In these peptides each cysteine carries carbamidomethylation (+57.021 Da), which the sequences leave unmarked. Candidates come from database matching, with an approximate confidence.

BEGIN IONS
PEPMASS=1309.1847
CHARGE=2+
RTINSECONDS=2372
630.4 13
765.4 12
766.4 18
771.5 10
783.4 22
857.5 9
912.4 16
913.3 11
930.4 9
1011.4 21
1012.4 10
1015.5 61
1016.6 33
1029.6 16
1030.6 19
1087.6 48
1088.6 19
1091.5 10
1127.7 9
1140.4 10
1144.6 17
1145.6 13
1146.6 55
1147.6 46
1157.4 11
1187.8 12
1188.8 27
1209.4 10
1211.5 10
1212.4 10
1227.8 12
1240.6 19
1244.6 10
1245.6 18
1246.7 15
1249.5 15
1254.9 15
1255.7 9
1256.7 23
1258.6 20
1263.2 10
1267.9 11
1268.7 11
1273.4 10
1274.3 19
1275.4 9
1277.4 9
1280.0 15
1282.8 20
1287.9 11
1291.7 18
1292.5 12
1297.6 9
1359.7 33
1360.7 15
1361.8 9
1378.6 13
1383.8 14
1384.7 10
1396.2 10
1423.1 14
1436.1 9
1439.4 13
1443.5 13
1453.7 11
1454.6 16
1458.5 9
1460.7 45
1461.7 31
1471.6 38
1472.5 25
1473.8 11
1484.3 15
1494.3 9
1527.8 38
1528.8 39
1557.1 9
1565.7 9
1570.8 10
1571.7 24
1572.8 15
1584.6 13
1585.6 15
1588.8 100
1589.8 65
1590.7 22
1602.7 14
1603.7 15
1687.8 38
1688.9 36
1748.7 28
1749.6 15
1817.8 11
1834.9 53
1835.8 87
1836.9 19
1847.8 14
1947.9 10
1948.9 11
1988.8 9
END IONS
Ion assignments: 630.4: y6+, 857.5: y8+ +QV, 1015.5: y10+ +GT, 1146.6: y11+ +M, 1245.6: y12+ +V, 1359.7: y13+ +N, 1460.7: y14+ +T, 1588.8: y15+ +Q, 1687.8: y16+ +V, 1834.9: y17+ +F, 1947.9: y18+ +I, 1087.6: y20++ +PE, 1144.6: y21++ +N, 783.4: b7+, 930.4: b8+ +F, 1029.6: b9+ +V, 1157.4: b10+ +Q, 1258.6: b11+ +T, 1471.6: b13+ +NV, 1602.7: b14+ +M, 1570.8: y15-H2O+, 765.4: b7-H2O+, 912.4: b8-H2O+, 1011.4: b9-H2O+, 1140.4: b10-NH3+, 1240.6: b11-H2O+, 1453.7: b13-H2O+, 1584.6: b14-H2O+, 1585.6: b14-NH3+, 913.3: b8-H2O+ 13C, 1016.6: y10+ 13C, 1147.6: y11+ 13C, 1246.7: y12+ 13C, 1360.7: y13+ 13C, 1461.7: y14+ 13C, 1472.5: b13+ 13C, 1589.8: y15+ 13C, 1603.7: b14+ 13C, 1688.9: y16+ 13C, 1948.9: y18+ 13C
Candidate sequences:
* SIENPEIFVQTNVMGTQVLLDAAK - 0.99
Mods: none
Share of listed intensity explained: 53%
Bonds covered: 13 of 23
Neutral mass: 2616.355 Da
Stretches of unproven order: S1-E3, P5-E6, G15-T16, Q17-V18, L19-K24

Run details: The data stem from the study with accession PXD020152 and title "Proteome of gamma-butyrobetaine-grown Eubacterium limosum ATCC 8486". Taxonomy: Eubacterium limosum. Proteome of Eubacterium limosum grown on gamma-butyrobetaine to identify enzymes for its demethylation. Four biological replicate cultures were analyzed; comparison to lactate-grown cells comes from earlier datasets. Cells lysed (RIPA, urea/thiourea), TCA precipitated, reduced, alkylated, trypsin digested; online 2D LC (high-pH C18 in 8 fractions, then low-pH C18) on Orbitrap Fusion, data-dependent MS/MS. Sample conditions: strain: ATCC 8486; genome: CP019962.1; material: cells; treatment: gamma-butyrobetaine as growth substrate; dose: 50 mM; medium: defined anaerobic low salt medium. The proteins were cleaved with trypsin. The instrument in this experiment was Orbitrap Fusion. The fragment scans are low resolution (about ±0.5 m/z).